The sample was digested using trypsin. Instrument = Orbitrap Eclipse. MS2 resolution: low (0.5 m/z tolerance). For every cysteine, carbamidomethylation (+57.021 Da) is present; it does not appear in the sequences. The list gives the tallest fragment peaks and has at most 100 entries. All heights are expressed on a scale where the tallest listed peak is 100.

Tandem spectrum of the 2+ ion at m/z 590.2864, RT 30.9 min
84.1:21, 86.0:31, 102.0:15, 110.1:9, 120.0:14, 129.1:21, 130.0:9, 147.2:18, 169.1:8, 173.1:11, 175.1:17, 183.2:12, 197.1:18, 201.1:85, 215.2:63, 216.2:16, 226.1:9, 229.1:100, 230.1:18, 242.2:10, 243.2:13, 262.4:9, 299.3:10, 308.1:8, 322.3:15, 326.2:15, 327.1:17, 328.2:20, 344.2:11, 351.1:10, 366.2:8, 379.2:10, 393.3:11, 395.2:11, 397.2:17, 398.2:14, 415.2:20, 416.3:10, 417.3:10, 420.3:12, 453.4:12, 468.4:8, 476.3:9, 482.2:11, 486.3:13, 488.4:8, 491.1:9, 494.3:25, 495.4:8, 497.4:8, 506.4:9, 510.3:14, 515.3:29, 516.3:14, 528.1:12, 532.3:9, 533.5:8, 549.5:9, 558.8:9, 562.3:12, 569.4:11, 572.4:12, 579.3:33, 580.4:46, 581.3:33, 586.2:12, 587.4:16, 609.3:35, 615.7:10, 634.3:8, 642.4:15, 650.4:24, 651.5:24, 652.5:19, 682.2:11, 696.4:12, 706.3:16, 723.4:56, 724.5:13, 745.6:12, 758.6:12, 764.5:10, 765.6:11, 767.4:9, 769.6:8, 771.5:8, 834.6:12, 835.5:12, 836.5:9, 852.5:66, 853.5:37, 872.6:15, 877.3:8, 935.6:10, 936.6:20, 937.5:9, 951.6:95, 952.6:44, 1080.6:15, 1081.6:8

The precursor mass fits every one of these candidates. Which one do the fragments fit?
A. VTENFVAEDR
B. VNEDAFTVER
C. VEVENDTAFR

Option C.

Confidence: 99%
Fragment matches: 120.0 -> F immonium, 175.1 -> y1, 201.1 -> a2, 229.1 -> b2, 322.3 -> y2, 328.2 -> b3, 393.3 -> y3, 476.3 -> y4-18 or y8^2, 494.3 -> y4, 495.4 -> y4 13C, 609.3 -> y5, 723.4 -> y6, 724.5 -> y6 13C, 769.6 -> b7-18, 852.5 -> y7, 853.5 -> y7 13C, 951.6 -> y8, 952.6 -> y8 13C, 1080.6 -> y9, 1081.6 -> y9 13C